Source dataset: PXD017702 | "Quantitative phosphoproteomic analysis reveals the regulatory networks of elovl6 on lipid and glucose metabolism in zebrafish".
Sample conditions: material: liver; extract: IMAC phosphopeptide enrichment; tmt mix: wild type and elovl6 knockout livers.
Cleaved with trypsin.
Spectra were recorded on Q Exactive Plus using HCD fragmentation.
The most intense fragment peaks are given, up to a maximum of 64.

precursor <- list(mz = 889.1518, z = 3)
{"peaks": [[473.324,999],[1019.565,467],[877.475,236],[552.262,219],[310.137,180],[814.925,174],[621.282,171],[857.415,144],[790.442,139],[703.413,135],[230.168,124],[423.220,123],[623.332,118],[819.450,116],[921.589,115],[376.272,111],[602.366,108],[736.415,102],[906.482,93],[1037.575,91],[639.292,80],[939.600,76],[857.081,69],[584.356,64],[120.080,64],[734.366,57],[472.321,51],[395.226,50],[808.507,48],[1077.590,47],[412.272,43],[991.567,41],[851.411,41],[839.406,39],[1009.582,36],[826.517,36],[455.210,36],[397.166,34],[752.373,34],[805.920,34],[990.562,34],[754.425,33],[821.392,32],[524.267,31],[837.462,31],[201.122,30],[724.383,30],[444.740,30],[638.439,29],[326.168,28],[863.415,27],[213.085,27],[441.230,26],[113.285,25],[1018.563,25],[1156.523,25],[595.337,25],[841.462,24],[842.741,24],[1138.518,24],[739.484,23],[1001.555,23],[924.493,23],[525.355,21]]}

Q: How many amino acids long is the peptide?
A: The peptide is 20 residues long.

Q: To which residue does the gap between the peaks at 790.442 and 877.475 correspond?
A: The gap equals 87.033 and corresponds to serine (S), which has a residue mass of 87.032.

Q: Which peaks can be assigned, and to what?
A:
376.272: y1 +K[TMT6plex]
473.324: y2 +P
602.366: y3 +E
703.413: y4 +T
790.442: y5 +S
877.475: y6 +S
990.562: y7 +L
1077.590: y8 +S
814.925: y13++
397.166: b1 +[TMT6plex]-S[Phospho]
623.332: b3 +LI
736.415: b4 +L
837.462: b5 +T
924.493: b6 +S
1037.575: b7 +L
584.356: y3-H2O
805.920: y13-H2O++
412.272: b2-H3PO4
525.355: b3-H3PO4
638.439: b4-H3PO4
739.484: b5-H3PO4
819.450: b5-H2O
826.517: b6-H3PO4
906.482: b6-H2O
939.600: b7-H3PO4
1019.565: b7-H2O
595.337: a3
1009.582: a7
201.122: int(SL)
213.085: int(PD)
310.137: int(PPD)
326.168: int(PDL)
395.226: int(SLPP)
423.220: int(LPPD)
455.210: int(PDLE)
552.262: int(PPDLE)
639.292: int(PPDLES)
230.168: cleaved tag
991.567: y7 isotope

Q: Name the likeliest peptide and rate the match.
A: [TMT6plex]-S[Phospho]LILTSLPPDLESLSSTEPK[TMT6plex]
Chance of being right: 99%